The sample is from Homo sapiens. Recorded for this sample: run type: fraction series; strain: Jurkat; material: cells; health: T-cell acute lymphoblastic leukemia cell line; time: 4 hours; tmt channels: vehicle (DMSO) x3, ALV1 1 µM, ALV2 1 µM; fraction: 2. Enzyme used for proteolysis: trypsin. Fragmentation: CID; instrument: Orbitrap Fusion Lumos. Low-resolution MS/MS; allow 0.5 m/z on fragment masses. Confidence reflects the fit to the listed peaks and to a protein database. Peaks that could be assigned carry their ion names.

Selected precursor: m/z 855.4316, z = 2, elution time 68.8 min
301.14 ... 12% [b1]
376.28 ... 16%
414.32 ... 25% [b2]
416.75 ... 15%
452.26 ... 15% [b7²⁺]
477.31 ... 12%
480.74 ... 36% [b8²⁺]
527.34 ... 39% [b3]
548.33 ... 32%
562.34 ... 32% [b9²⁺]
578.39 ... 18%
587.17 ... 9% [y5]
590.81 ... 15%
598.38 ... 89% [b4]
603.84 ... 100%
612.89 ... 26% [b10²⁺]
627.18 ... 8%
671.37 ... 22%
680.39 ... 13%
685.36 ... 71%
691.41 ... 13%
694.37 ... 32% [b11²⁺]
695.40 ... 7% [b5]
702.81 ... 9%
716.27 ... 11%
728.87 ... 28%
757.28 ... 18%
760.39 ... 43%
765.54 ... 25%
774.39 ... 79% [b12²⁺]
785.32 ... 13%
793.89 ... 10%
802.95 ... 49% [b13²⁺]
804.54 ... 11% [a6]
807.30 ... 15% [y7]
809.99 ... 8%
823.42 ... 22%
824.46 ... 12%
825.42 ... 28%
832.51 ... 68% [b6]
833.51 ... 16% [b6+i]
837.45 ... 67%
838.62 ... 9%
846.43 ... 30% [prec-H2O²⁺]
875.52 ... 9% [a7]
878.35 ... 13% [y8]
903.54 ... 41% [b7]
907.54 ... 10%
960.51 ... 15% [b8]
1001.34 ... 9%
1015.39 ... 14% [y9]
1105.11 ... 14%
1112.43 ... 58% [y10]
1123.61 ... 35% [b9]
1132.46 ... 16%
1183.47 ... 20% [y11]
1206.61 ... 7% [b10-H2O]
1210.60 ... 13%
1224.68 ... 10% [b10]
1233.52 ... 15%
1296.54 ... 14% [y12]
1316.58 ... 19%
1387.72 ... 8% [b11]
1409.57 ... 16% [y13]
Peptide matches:
  [TMT6plex]-AIIAPHAGYTYC[Carbamidomethyl]GS (99%)
Mods: a TMT 6/10/11-plex tag on the N-terminus and carbamidomethylation on C12; Intensity explained: 54%; Bond coverage: 13 of 13; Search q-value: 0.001; Protein: Protein MEMO1 (MEMO1, Q9Y316); Taxon: Homo sapiens; Precursor neutral mass: 1708.849 Da; Peptide ends: one end was not made by the enzyme